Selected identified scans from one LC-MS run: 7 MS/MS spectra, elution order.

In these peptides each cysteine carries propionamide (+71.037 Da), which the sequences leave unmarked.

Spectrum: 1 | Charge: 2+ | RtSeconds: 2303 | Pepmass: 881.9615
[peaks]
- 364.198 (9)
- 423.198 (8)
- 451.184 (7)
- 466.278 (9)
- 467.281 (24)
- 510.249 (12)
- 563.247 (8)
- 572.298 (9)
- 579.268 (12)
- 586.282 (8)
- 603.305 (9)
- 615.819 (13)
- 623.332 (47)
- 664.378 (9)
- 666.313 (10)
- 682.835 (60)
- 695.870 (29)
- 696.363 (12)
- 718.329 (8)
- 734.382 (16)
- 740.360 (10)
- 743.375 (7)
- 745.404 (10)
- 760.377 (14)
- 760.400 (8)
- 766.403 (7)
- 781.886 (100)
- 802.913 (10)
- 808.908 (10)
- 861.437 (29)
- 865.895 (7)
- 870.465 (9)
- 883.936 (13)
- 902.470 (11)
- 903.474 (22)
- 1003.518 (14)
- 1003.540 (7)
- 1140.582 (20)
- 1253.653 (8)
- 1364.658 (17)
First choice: CVVHIHTPAGAAVSAMK
Match probability: 0.99
Not ruled out: none
Annotated peaks: 734.382 [y8], 902.470 [y10], 1003.518 [y11], 1140.582 [y12], 1253.653 [y13], 695.870 [y14²⁺], 745.404 [y15²⁺], 510.249 [b4], 623.332 [b5], 760.400 [b6], 861.437 [b7], 743.375 [b15²⁺], 808.908 [b16²⁺]

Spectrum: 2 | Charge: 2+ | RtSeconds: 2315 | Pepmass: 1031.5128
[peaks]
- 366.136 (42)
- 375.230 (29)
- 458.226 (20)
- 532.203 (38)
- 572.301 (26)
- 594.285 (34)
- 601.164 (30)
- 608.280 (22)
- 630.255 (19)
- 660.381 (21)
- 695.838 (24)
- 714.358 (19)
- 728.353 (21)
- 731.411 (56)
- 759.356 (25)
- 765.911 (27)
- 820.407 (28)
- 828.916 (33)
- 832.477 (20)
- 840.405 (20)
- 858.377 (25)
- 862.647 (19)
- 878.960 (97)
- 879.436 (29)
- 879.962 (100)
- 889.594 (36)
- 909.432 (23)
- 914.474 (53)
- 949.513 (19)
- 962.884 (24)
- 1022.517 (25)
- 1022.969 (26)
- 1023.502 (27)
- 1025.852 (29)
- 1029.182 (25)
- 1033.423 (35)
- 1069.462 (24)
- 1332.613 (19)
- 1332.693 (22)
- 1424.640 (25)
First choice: SM(+15.99)APEPTQSSTVVASAQQVK
Match probability: 0.90
Not ruled out: none
Annotated peaks: 731.411 [y7], 1332.693 [y13], 765.911 [y15²⁺], 878.960 [y17²⁺], 914.474 [y18²⁺], 532.203 [b5], 858.377 [b8], 1022.517 [prec-H2O²⁺]

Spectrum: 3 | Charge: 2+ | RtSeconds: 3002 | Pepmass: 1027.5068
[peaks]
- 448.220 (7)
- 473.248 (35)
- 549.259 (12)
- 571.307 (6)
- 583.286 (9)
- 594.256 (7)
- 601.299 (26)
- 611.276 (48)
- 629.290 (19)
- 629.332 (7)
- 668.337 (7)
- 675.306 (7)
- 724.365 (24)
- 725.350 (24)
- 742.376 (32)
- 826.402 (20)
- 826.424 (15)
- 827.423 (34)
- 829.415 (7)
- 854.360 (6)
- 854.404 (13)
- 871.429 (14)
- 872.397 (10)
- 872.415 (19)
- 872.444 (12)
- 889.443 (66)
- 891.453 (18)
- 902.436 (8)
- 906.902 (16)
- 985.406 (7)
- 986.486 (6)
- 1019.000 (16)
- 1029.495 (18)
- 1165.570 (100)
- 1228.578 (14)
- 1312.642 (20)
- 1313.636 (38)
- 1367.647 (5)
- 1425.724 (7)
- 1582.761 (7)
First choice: EGSQNLLFPNQPQQPNSR
Match probability: 0.90
Not ruled out: none
Annotated peaks: 473.248 [y4], 601.299 [y5], 826.424 [y7], 1165.570 [y10], 583.286 [y10²⁺], 1312.642 [y11], 1425.724 [y12], 629.290 [b6], 742.376 [b7], 889.443 [b8], 986.486 [b9], 1228.578 [b11], 611.276 [b6-H2O], 724.365 [b7-H2O], 725.350 [b7-NH3], 871.429 [b8-H2O], 872.415 [b8-NH3], 1019.000 [prec-NH3²⁺]

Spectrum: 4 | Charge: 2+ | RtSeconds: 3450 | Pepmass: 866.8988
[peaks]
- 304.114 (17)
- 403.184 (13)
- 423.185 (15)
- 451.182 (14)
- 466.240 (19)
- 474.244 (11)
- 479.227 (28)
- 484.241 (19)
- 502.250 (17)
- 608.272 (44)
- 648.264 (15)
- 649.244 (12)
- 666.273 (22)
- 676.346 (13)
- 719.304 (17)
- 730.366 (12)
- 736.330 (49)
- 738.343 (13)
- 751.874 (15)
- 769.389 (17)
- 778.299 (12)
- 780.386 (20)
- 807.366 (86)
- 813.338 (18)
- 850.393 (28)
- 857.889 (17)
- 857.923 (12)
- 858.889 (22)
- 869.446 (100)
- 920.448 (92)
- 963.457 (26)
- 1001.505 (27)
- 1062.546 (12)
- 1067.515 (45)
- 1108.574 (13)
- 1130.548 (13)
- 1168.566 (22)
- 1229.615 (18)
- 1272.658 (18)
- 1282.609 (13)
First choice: TSDFNTFLAQEGCTK
Match probability: 0.99
Not ruled out: none
Annotated peaks: 479.227 [y4], 608.272 [y5], 736.330 [y6], 807.366 [y7], 920.448 [y8], 1067.515 [y9], 1168.566 [y10], 1282.609 [y11], 304.114 [b3], 451.182 [b4], 666.273 [b6], 813.338 [b7], 719.304 [y6-NH3], 648.264 [b6-H2O], 649.244 [b6-NH3], 423.185 [a4], 857.889 [prec-H2O²⁺]

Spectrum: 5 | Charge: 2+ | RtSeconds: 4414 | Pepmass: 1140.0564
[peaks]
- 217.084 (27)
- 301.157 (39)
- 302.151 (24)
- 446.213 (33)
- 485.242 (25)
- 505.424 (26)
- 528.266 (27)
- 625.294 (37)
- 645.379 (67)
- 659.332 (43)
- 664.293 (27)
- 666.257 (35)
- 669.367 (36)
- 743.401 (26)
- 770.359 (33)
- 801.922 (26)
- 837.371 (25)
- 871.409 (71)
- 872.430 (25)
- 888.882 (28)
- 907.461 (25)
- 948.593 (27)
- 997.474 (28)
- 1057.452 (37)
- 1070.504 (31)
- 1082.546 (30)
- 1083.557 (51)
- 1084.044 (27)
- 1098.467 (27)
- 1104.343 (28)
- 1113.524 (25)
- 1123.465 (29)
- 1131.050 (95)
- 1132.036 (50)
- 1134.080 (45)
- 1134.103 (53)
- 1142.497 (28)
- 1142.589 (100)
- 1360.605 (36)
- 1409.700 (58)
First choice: DGLLENQTPEFFQDVCKPK
Match probability: 0.90
Not ruled out: none
Annotated peaks: 645.379 [y5], 997.474 [y16²⁺], 1082.546 [y18²⁺], 528.266 [b5], 770.359 [b7], 871.409 [b8], 625.294 [b6-NH3], 1131.050 [prec-H2O²⁺]

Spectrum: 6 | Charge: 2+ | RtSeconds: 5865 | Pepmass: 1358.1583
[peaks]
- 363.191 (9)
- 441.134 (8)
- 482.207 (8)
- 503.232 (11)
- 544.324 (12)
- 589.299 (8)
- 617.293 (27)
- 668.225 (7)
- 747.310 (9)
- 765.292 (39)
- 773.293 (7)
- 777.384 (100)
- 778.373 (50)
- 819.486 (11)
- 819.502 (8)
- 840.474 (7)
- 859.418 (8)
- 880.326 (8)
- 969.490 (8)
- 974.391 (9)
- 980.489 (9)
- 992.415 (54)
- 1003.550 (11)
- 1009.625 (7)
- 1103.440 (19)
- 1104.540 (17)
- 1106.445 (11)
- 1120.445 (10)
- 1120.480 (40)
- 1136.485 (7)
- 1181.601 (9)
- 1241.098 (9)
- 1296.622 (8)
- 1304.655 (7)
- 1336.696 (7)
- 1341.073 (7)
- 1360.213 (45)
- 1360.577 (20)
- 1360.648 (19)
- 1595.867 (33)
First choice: DDCFNVNIQPPVGELLLPVAM(+15.99)SEK
Match probability: 0.90
Not ruled out: none
Annotated peaks: 363.191 [y3], 777.384 [y7], 1003.550 [y9], 1595.867 [y15], 765.292 [b6], 992.415 [b8], 1120.480 [b9], 974.391 [b8-H2O], 1103.440 [b9-NH3]

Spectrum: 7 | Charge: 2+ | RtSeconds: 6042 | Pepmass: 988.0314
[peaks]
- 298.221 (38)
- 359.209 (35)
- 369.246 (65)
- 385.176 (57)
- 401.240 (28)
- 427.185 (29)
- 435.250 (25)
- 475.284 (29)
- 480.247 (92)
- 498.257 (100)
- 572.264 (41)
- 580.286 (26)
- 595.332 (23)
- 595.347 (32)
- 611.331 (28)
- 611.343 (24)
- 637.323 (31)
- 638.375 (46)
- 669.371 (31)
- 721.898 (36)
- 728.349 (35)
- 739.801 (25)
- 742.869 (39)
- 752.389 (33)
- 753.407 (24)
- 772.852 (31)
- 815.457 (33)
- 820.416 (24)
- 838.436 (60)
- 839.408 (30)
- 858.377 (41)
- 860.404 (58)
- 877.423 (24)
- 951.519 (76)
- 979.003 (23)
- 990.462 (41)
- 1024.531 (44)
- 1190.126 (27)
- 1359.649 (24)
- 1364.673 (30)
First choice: (-17.03)-QATTIIADNIIFLSDQTK
Match probability: 0.90
Not ruled out: none
Annotated peaks: 838.436 [y7], 951.519 [y8], 385.176 [b4], 498.257 [b5], 611.343 [b6], 1024.531 [b10], 820.416 [y7-H2O], 480.247 [b5-H2O]

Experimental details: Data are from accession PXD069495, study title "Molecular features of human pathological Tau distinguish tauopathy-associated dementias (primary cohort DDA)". In terms of species, the sample is from Homo sapiens. Conditions of this sample: material: cerebral cortex; clinical group: chronic traumatic encephalopathy; extract: sarkosyl-insoluble fraction. Digestion: trypsin. What were the spectra measured on? timsTOF Pro.